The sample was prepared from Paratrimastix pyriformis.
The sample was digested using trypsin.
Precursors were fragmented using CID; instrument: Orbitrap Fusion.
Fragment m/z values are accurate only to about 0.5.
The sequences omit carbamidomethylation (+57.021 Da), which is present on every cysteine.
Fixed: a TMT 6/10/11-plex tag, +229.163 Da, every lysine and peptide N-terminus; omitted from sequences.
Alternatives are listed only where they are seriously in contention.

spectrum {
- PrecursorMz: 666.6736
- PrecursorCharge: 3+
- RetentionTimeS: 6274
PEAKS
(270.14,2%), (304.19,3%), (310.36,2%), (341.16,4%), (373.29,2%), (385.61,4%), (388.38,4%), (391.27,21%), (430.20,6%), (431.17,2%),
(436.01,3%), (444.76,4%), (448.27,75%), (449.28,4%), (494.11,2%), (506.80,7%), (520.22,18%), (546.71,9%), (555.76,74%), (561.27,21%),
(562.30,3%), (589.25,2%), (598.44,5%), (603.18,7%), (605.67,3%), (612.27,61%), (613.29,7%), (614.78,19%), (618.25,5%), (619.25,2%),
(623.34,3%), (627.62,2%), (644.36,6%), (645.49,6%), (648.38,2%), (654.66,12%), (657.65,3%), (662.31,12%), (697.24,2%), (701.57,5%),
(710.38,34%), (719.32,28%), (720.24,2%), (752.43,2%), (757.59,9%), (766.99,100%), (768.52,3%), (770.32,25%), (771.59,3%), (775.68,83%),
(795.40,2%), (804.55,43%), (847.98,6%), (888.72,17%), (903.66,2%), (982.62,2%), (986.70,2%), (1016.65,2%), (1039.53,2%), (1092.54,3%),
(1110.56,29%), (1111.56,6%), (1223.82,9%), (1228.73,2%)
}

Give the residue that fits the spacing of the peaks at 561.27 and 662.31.
The gap amounts to 101.04; the matching residue is threonine (T) at residue mass 101.05.

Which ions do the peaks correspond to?
y2+ +ER (304.19) | y3+ +S (391.27) | y4+ +G (448.27) | y5+ +L (561.27) | y6+ +T (662.31) | y7+ +I (775.68) | y7++ (388.38) | y8+ +I (888.72) | y8++ (444.76) | y10+ +GA (1016.65) | y12+ +PD (1228.73) | y12++ (614.78) | b3+ +TYE (623.34) | b4+ +M[Oxidation] (770.32) | b6+ +PD (982.62) | b7+ +G (1039.53) | b7++ (520.22) | b8+ +A (1110.56) | b8++ (555.76) | b9+ +I (1223.82) | b9++ (612.27) | b11++ +IT (719.32) | b13++ +LG (804.55) | b14++ +S (847.98) | y3-H2O+ (373.29) | y4-H2O+ (430.20) | y6-H2O+ (644.36) | y7-H2O+ (757.59) | b4-H2O+ (752.43) | b8-H2O+ (1092.54) | b8-H2O++ (546.71) | b11-H2O++ (710.38) | b12-H2O++ (766.99) | y4-H2O+ iso1 (431.17) | y4+ iso1 (449.28) | y5+ iso1 (562.30) | b8+ iso1 (1111.56)

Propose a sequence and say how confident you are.
TYEM[Oxidation]PDGAIITLGSER (99%)

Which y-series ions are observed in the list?
y2, y3, y4, y5, y6, y7, y8, y10 and y12.

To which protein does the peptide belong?
Actin 2 (PAPYR_5869, A0ABQ8UGT6), residues 326 to 341.